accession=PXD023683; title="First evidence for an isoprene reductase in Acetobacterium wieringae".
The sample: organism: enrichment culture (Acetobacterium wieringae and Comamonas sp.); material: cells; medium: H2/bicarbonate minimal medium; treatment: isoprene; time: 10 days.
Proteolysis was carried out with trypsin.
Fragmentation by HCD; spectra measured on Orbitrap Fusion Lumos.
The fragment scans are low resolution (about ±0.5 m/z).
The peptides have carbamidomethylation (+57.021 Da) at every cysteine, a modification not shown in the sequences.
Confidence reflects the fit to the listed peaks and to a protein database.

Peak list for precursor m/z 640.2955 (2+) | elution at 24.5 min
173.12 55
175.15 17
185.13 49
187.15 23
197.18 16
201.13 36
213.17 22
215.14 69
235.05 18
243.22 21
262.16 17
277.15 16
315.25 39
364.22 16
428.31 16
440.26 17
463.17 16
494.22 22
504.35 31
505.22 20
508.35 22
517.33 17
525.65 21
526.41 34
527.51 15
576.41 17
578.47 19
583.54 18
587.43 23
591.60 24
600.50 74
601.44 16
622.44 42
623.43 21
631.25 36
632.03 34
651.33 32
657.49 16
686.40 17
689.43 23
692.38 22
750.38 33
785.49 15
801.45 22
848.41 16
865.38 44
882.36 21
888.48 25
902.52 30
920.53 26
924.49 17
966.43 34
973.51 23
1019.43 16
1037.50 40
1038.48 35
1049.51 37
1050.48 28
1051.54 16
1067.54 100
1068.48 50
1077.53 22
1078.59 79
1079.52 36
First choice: ELATDVM(ox)GNADK (99%)
Modified residues: oxidation on M7; Formula: C51H86N14O22S; Precursor mass error: +0.2 ppm; Cleavages seen: 7 of 11; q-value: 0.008; Precursor neutral mass: 1278.576 Da
Assigned peaks: [(262.16, "y2"), (504.35, "y5"), (651.33, "y6"), (750.38, "y7"), (865.38, "y8"), (966.43, "y9"), (1037.50, "y10"), (243.22, "b2"), (848.41, "y8-NH3"), (215.14, "a2"), (631.25, "precursor-H2O^2")]